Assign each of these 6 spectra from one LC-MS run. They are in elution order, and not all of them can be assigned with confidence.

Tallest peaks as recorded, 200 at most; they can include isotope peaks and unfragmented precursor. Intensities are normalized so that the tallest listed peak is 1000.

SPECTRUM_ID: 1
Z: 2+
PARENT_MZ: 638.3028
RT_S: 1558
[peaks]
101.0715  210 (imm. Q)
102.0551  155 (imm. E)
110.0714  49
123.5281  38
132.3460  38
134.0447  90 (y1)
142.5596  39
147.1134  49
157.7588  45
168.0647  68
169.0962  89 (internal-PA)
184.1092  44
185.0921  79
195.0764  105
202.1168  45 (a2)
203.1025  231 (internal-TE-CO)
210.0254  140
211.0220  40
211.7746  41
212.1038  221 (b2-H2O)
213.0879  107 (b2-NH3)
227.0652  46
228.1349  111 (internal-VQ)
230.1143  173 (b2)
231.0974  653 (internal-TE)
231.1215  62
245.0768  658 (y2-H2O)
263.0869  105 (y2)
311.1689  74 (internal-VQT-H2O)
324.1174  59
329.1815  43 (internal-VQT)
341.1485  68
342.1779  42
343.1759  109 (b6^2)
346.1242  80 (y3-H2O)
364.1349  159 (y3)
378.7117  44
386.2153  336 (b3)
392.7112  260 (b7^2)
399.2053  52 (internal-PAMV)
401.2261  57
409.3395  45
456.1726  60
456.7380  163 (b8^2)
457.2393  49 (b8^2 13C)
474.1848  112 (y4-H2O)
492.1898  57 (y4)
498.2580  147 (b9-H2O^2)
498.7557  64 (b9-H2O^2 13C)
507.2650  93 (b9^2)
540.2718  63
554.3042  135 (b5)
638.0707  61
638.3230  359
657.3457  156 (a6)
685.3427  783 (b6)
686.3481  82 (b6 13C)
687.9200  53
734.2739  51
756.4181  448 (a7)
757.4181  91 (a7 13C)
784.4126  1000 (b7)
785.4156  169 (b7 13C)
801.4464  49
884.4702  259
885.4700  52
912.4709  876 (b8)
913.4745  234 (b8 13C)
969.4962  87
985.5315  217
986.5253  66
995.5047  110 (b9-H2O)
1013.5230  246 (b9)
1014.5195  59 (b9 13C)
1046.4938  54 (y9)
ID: TQRPAMVQTED (confidence 99%)

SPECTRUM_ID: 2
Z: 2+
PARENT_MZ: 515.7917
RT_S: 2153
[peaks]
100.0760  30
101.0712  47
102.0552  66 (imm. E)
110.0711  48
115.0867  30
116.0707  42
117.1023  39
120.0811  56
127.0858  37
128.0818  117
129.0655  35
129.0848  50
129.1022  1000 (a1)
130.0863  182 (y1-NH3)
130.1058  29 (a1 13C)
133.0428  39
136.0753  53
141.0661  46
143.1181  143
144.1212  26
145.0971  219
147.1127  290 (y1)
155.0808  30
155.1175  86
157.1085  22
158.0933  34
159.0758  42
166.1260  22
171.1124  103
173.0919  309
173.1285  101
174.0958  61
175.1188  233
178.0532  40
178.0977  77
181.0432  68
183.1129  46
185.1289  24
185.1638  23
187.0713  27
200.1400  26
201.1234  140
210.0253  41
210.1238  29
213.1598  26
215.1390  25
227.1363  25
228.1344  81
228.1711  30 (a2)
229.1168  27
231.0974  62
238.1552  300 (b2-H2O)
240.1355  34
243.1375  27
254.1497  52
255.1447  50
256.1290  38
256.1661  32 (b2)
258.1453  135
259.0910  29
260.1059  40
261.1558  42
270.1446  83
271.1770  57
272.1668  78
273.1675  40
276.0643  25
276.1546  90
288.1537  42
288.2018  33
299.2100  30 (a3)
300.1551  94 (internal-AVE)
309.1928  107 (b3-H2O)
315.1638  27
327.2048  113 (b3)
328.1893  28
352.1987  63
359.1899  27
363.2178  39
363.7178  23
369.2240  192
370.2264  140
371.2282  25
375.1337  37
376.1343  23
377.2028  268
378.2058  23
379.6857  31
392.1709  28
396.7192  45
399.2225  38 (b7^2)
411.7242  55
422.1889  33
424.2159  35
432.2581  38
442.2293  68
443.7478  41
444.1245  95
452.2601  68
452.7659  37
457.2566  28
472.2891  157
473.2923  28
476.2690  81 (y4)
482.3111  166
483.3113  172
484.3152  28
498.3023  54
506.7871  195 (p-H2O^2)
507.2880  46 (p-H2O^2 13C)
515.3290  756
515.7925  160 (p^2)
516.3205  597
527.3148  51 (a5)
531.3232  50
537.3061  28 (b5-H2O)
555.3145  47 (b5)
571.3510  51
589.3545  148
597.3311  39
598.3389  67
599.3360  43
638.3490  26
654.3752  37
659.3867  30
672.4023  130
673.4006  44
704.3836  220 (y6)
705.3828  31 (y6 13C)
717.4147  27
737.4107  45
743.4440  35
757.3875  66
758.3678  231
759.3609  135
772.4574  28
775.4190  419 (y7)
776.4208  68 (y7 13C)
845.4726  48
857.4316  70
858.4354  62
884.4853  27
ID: K[+27.9949]VAVEELSK (confidence 35%); else [+27.9949]-KVAVEELSK (confidence 25%)
The peaks do not settle the modification site.

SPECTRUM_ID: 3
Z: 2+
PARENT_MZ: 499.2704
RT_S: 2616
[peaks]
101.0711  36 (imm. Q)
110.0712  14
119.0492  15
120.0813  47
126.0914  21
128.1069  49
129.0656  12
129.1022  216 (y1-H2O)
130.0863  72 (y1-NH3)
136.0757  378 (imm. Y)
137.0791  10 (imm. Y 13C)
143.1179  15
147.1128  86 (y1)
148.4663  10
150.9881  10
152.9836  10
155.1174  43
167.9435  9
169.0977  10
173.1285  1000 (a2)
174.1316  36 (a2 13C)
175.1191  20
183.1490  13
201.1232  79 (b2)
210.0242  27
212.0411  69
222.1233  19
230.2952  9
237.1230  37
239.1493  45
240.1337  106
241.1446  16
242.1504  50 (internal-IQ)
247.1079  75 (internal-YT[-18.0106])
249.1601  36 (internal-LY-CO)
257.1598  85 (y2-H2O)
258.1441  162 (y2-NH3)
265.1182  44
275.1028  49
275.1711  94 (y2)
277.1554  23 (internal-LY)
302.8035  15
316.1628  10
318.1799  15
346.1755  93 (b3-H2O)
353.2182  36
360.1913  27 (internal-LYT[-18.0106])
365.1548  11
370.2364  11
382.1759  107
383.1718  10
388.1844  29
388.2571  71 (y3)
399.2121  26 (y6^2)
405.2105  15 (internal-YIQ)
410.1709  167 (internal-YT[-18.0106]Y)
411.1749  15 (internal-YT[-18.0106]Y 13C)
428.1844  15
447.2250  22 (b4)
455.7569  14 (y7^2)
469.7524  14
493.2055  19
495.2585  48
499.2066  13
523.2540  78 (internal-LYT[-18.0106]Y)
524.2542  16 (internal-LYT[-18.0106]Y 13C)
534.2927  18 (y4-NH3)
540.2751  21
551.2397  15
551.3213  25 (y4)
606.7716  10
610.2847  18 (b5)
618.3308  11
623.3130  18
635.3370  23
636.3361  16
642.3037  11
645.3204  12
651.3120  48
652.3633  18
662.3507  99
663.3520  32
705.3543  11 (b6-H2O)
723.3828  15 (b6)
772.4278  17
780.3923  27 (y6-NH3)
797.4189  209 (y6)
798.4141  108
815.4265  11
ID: SLYT[-18.0106]YIQK (confidence 30%)

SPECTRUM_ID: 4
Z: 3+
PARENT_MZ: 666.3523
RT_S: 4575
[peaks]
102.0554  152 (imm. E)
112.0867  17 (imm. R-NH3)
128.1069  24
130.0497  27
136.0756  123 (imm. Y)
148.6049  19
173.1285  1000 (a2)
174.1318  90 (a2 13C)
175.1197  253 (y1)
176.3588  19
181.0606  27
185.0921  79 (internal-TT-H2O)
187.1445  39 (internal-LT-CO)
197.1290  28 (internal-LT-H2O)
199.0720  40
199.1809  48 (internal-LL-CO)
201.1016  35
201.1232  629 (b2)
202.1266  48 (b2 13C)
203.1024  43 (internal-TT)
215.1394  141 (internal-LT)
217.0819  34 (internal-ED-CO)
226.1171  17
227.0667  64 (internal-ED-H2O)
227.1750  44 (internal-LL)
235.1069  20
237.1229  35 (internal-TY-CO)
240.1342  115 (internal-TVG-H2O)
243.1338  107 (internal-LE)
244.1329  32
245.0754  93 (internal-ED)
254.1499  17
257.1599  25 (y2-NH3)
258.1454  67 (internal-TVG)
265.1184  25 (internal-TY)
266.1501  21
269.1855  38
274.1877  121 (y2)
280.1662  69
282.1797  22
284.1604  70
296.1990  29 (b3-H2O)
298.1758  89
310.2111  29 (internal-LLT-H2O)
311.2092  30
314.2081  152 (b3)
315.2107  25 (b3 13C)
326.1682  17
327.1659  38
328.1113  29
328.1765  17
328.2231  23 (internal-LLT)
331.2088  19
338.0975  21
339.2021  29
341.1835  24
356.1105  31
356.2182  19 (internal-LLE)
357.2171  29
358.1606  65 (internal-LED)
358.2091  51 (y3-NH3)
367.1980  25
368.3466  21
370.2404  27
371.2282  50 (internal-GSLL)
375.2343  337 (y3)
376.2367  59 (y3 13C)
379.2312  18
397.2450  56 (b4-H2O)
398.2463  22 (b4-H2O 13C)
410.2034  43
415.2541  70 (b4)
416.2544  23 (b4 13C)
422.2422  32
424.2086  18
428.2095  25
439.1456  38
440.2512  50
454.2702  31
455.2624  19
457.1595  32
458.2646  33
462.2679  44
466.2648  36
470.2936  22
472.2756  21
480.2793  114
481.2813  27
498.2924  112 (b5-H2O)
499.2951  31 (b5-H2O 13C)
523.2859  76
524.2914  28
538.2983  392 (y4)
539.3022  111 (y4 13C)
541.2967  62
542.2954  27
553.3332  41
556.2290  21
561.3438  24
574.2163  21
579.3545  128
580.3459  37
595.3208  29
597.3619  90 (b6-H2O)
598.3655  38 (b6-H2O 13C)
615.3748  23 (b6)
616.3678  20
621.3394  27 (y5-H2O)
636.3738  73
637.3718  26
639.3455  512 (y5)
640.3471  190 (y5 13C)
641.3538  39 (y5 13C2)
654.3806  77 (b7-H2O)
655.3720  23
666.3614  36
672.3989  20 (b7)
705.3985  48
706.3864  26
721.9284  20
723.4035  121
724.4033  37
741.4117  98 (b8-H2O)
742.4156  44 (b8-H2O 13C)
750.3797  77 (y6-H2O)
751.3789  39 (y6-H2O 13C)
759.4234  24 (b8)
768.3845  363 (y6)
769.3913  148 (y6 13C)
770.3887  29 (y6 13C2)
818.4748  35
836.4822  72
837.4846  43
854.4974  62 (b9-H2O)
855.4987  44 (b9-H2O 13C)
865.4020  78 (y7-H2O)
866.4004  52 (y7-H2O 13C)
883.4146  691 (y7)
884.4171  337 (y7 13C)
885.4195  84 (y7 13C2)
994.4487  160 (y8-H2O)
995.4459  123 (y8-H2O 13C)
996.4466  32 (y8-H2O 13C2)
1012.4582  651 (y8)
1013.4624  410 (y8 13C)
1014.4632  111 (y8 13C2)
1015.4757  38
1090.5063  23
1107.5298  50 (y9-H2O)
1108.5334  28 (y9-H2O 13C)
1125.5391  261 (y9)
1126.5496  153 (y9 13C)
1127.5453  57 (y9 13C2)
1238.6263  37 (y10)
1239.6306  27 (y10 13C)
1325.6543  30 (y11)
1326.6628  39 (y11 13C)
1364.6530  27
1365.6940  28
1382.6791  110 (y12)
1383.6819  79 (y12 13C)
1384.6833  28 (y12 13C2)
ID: SLLTTVGSLLEDETYTVR (confidence 99%)

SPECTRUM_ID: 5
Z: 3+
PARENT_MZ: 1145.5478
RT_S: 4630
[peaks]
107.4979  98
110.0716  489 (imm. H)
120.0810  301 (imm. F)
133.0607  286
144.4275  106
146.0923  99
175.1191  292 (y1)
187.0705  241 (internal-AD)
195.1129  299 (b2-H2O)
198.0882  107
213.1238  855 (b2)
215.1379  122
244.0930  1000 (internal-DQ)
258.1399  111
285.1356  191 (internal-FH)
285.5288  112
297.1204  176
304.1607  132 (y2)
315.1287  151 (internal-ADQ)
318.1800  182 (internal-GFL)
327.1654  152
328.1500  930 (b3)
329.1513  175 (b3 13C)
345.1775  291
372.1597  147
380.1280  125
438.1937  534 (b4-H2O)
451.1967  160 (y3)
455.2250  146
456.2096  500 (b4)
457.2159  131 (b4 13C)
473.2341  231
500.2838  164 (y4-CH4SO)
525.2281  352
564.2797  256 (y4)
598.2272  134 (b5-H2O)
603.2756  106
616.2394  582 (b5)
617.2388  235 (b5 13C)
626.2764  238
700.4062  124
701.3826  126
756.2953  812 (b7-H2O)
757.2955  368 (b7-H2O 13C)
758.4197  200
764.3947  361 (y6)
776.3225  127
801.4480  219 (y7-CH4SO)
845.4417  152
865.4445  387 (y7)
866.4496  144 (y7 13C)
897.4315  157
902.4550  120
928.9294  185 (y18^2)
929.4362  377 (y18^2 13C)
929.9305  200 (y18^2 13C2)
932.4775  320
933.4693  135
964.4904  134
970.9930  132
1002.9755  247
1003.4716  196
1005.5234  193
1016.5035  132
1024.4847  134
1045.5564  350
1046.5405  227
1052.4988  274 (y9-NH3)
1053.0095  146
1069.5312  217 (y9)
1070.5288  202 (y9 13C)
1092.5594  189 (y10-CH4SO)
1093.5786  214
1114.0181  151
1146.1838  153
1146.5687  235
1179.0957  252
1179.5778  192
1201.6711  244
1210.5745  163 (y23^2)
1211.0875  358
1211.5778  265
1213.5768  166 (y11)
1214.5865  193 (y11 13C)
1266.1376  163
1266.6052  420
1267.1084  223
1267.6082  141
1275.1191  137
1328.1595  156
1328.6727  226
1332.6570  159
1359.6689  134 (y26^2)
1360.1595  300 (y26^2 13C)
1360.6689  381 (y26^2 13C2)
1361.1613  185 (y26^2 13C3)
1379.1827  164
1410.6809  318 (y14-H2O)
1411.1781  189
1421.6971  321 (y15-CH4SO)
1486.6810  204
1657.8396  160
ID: [+27.9949]-LADQC[+57.0215]TGLQGFLVFHSFGGGTGSGFTSLLM[+15.9949]ER (confidence 40%)

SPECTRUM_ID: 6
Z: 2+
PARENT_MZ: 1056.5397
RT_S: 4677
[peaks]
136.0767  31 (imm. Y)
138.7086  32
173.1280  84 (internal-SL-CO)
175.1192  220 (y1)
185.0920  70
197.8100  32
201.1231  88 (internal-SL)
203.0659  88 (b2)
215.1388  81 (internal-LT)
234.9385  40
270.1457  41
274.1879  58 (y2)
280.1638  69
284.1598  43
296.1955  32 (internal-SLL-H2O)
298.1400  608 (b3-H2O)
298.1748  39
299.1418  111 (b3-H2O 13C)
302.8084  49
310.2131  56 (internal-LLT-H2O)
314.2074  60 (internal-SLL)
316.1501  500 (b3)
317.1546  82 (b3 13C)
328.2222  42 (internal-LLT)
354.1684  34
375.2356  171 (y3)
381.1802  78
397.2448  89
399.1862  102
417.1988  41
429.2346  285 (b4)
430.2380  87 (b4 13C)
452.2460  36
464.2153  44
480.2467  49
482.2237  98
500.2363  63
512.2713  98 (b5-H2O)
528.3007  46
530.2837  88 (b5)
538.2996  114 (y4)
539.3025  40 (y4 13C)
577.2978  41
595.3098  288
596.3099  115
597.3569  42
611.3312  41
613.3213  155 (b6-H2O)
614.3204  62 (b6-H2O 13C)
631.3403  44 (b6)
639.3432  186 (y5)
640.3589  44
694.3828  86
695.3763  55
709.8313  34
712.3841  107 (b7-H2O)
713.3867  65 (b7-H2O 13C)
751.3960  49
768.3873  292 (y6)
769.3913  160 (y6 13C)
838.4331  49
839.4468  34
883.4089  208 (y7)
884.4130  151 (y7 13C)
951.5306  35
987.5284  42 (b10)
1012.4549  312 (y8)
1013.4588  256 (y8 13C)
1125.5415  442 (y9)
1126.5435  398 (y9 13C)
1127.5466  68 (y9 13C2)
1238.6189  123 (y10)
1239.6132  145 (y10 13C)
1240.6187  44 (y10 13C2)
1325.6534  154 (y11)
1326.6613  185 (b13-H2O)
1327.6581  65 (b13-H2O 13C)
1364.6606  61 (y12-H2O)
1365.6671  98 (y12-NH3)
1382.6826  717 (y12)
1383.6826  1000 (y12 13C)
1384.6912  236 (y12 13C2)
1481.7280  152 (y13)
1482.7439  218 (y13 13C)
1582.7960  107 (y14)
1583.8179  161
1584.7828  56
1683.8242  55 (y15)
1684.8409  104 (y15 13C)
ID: DSLLTTVGSLLEDETYTVR (confidence 99%)

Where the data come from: The study's record names Mus musculus and Rattus norvegicus. Digestion protease: trypsin.